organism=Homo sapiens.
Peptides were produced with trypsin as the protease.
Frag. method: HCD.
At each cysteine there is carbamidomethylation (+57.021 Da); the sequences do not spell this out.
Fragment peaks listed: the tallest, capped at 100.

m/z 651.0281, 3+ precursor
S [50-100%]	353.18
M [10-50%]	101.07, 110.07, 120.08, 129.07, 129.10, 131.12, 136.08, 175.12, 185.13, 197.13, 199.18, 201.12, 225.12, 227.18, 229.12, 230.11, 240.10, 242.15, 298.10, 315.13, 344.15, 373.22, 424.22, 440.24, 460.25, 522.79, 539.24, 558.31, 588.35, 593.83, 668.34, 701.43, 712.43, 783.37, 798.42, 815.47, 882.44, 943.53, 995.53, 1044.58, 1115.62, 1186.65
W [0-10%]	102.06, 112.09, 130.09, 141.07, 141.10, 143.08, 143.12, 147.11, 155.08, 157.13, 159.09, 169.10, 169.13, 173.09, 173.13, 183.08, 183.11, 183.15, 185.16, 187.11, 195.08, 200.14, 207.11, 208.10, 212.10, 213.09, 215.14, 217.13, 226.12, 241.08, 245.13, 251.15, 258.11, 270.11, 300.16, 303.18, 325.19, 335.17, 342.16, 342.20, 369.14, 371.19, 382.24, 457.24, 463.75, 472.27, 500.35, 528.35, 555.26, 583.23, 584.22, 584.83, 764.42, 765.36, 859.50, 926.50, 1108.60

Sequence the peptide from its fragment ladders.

Precursor m/z 651.0281, charge 3+, neutral mass 1950.062 Da.

y ladder from the C-terminus, baseline water + proton = 19.018:
y1 175.12: +156.10 = R
y3 373.22: +198.10 = possibly P + T (order not shown)
y4 460.25: +87.03 = S
y5 588.35: +128.10 = K
y6 701.43: +113.08 = L/I
y7 815.47: +114.04 = N
y8 943.53: +128.06 = Q
y9 1044.58: +101.05 = T
y10 1115.62: +71.04 = A
y11 1186.65: +71.03 = A
From the final y ion to the whole peptide (MH+): 764.42 = a gap (residues unknown)

The b ions, taken from the N-terminus, build up from a proton (1.007):
b? 225.12: +224.11 = a gap (residues unknown)
b? 353.18: +128.06 = Q
b? 424.22: +71.04 = A
b? 539.24: +115.02 = D

b 539.24 plus y 1186.65 differs from the neutral mass plus two protons by 226.19 = tentatively L/I + L/I

These steps get as far as (224.11 Da)QAD(226.19 Da)AATQNLKS(198.10 Da)R, leaving the gaps open. Read L as L or I.

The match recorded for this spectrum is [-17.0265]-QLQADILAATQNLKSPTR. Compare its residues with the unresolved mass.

224.11 = [-17.0265]-QL (calculated 224.116)
226.19 = IL (calculated 226.168)
198.10 = PT (calculated 198.100)
The whole peptide comes to 1950.053 Da, against 1950.062 measured.

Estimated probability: 99%
Matched peaks:
imm Q: 101.07
imm R-NH3: 112.09
y1: 175.12
a2: 197.13
b2-H2O: 207.11
b2-NH3: 208.10
b2: 225.12
internal ADI: 300.16
internal QAD: 315.13
a3: 325.19
b3-H2O: 335.17
internal DIL: 342.20
b3: 353.18
y3: 373.22
b4: 424.22
y4: 460.25
y8-NH3 2+: 463.75
y8 2+: 472.27
y9 2+: 522.79
b5: 539.24
y10 2+: 558.31
y11-H2O 2+: 584.83
y5: 588.35
y11 2+: 593.83
y6: 701.43
y14 2+: 764.42
y7: 815.47
y8-NH3: 926.50
y8: 943.53
y9: 1044.58
y10: 1115.62
y11: 1186.65